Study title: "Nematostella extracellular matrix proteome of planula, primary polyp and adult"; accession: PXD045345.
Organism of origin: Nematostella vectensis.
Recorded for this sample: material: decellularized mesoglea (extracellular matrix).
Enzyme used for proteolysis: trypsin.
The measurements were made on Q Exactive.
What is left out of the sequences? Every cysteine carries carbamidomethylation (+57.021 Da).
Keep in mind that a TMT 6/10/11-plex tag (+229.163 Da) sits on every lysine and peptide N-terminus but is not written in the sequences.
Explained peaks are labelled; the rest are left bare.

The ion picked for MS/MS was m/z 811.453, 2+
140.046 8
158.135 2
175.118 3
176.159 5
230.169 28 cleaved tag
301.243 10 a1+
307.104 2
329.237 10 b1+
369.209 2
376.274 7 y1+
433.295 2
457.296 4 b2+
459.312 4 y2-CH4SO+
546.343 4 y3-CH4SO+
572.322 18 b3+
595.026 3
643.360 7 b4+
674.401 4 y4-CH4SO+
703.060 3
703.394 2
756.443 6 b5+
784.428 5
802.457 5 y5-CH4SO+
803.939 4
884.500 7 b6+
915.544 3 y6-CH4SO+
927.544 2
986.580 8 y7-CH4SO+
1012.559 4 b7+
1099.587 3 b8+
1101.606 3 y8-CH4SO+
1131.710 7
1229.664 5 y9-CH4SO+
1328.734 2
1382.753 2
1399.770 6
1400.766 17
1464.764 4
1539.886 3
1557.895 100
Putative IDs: {"VQDALQQSM[Oxidation]K": "confident"}
PTMs: oxidation on M9 | Molecular formula: C63[13C]8H122N16[15N]2O22S | Theoretical neutral mass: 1620.8911 Da | Explained intensity: 43% | Cleavages seen: 9 of 9 | Source protein: Uncharacterized protein (NEMVEDRAFT_v1g160673, A7RMS6)